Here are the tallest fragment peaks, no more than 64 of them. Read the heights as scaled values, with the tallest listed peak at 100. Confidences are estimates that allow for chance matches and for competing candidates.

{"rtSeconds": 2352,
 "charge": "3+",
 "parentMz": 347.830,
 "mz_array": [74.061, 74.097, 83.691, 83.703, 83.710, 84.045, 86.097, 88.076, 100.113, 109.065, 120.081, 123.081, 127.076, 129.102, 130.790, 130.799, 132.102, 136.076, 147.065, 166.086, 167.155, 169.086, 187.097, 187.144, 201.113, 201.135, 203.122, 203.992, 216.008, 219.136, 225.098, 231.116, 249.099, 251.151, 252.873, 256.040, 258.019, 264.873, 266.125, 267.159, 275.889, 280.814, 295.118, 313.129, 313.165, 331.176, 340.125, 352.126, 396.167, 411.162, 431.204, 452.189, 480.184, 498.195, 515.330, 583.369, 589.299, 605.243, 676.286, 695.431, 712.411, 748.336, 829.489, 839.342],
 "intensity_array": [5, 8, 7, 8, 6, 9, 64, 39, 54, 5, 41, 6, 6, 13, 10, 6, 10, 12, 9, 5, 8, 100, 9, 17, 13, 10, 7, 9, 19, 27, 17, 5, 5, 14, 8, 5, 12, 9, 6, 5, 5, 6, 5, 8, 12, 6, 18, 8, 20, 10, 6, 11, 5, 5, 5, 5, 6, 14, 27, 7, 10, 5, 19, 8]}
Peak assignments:
y(1) 166.086
y(3) 431.204
b(2) 225.098
b(3) 340.125
b(4) 411.162
b(5) 498.195
b(7) 748.336
b(5)-H2O 480.184
immonium Q-NH3 84.045
immonium L/I 86.097
immonium F 120.081
Likeliest peptide: SHDASLHQF (0.99)
Molecular formula: C45H64N14O15
Calculated monoisotopic mass: 1040.4676 Da
Bonds covered: 7 of 8
Order taken from the database: S1-H2

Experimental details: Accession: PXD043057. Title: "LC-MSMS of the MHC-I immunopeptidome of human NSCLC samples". Origin (species): Homo sapiens. Proteogenomic study of the MHC class I immunopeptidome of primary non-small cell lung cancer tumors, using sample-specific RNA-seq databases to identify MHC I-associated peptides and classify them as mutated or unmutated tumor antigens. All runs are tumor samples from individual patients, some injected twice, with no treatment or control groups. Sample conditions: material: lung tumor tissue; clinical group: non-small cell lung carcinoma; extract: MHC class I immunoprecipitation (W6/32), eluted peptides. A protease was not used on the sample before the peptides were measured. The data come from orbitrap.